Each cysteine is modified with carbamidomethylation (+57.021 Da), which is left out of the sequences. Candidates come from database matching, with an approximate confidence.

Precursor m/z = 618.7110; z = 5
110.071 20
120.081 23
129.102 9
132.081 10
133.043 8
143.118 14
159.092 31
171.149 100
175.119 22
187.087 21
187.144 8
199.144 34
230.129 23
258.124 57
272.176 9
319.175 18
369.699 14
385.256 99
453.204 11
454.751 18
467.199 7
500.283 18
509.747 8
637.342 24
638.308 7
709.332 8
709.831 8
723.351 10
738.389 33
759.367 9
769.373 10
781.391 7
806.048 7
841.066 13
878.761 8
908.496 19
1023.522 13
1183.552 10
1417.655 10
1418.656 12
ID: VVAWLSQHNFPHGVVSFCDGLTHDPLR picked at isotope +1
Certainty: fairly high
Explained intensity: 81%
Precursor neutral mass: 3088.519 Da (M+1 peak)
Ions assigned: 175.119 (y1); 385.256 (y3); 500.283 (y4); 637.342 (y5); 319.175 (y5++); 738.389 (y6); 369.699 (y6++); 908.496 (y8); 454.751 (y8++); 1023.522 (y9); 1183.552 (y10); 1417.655 (y12); 709.332 (y12++); 723.351 (y19+++); 199.144 (b2); 171.149 (a2); 230.129 (int AW-CO); 258.124 (int AW); 467.199 (int SQHN); 110.071 (H immonium); 120.081 (F immonium); 133.043 (C(cam) immonium); 159.092 (W immonium); 709.831 (y12++ iso1); 1418.656 (y12 iso1)

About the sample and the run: Species of origin: Homo sapiens. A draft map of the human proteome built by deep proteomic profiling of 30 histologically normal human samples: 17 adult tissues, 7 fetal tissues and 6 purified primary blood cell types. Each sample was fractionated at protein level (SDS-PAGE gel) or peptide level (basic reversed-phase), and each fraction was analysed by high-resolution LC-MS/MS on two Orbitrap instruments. Conditions of this sample: clinical group: histologically normal; time: adult; material: retina; extract: SDS-PAGE gel protein fractionation; method: gel fractionation, LTQ Orbitrap Elite; fraction: 04. Digestion was done with trypsin. The technique used to fragment the peptides was HCD.